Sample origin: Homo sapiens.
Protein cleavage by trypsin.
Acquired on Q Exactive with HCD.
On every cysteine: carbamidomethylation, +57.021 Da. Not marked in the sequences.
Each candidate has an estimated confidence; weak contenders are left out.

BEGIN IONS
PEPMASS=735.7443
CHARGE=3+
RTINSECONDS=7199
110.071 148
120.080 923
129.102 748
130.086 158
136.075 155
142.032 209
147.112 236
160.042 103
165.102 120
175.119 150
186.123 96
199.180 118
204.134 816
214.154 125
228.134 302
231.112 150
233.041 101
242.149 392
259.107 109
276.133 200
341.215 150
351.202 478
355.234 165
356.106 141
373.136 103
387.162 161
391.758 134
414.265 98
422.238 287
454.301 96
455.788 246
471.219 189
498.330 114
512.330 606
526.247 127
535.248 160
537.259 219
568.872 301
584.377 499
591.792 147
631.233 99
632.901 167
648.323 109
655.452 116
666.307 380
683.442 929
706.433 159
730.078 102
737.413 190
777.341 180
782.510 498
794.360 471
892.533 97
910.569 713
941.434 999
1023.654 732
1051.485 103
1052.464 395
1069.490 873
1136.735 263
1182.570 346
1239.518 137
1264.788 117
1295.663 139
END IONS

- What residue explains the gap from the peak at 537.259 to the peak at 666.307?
  The spacing of 129.048 matches glutamate (E), whose residue mass is 129.043.

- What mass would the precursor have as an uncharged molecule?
  2204.211 Da. Working: subtract the proton mass 1.00728 from the m/z, then multiply by 3.

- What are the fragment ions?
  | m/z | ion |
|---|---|
| 120.080 | F immonium |
| 129.102 | y(1)-H2O |
| 130.086 | y(1)-NH3 |
| 147.112 | y(1) |
| 186.123 | y(2)-H2O |
| 204.134 | y(2) |
| 214.154 | int. QL-CO |
| 228.134 | int. VQ |
| 242.149 | int. QL |
| 276.133 | int. QF |
| 341.215 | int. VQL |
| 351.202 | y(3) |
| 355.234 | int. QLL |
| 373.136 | int. QED |
| 391.758 | b(8)++ |
| 414.265 | b(4) |
| 422.238 | y(4) |
| 454.301 | int. VQLL |
| 455.788 | b(9)++ |
| 471.219 | y(8)++ |
| 512.330 | b(10)++ |
| 526.247 | y(9)-H2O++ |
| 535.248 | y(9)++ |
| 537.259 | y(5) |
| 568.872 | b(11)++ |
| 584.377 | b(6) |
| 591.792 | y(10)++ |
| 632.901 | b(12)++ |
| 655.452 | a(7) |
| 666.307 | y(6) |
| 683.442 | b(7) |
| 706.433 | b(13)++ |
| 777.341 | y(7)-NH3 |
| 782.510 | b(8) |
| 794.360 | y(7) |
| 910.569 | b(9) |
| 941.434 | y(8) |
| 1023.654 | b(10) |
| 1051.485 | y(9)-H2O |
| 1052.464 | y(9)-NH3 |
| 1069.490 | y(9) |
| 1136.735 | b(11) |
| 1182.570 | y(10) |
| 1264.788 | b(12) |
| 1295.663 | y(11) |

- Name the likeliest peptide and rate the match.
  KTLAGLVVQLLQFQEDAFGK
Conf.: confident

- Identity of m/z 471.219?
  m/z 471.219 = y(8)++; the last 8 residues (FQEDAFGK), charge 2+.

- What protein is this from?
  SWI/SNF complex subunit SMARCC1 (SMARCC1, Q92922), residues 75 to 94.

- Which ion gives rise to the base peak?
  That's y(8) at m/z 941.434, in other words the last 8 residues (FQEDAFGK), charge 1+.